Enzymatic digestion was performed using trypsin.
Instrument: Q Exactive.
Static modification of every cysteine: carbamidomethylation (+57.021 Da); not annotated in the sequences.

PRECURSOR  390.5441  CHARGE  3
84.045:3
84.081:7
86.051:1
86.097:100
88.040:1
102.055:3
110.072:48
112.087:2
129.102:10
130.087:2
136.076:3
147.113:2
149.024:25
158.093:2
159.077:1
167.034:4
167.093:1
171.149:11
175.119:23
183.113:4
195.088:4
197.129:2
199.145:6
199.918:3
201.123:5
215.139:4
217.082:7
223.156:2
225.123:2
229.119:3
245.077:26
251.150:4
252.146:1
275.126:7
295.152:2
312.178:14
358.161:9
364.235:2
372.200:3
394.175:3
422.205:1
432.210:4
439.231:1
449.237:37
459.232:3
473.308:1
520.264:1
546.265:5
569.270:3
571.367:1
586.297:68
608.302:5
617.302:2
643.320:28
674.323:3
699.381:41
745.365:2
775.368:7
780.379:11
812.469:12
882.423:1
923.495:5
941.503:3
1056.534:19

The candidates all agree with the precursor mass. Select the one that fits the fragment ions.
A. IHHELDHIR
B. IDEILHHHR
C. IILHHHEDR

The answer is B. Matched ions (b and y): 5 for A, 11 for B and 2 for C.

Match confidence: near certain
Annotated peaks: 84.045 [imm E-H2O], 86.097 [imm L/I], 88.040 [imm D], 102.055 [imm E], 110.072 [imm H], 112.087 [imm R-NH3], 158.093 [y1-NH3], 175.119 [y1], 201.123 [a2], 217.082 [internal DE-CO], 223.156 [internal LH-CO], 225.123 [y3^2], 229.119 [b2], 245.077 [internal DE], 251.150 [internal LH], 275.126 [internal HH], 295.152 [y2-NH3], 312.178 [y2], 358.161 [b3], 364.235 [internal ILH], 432.210 [y3-NH3], 449.237 [y3], 569.270 [y4-NH3], 586.297 [y4], 699.381 [y5], 812.469 [y6], 923.495 [y7-H2O], 941.503 [y7], 1056.534 [y8]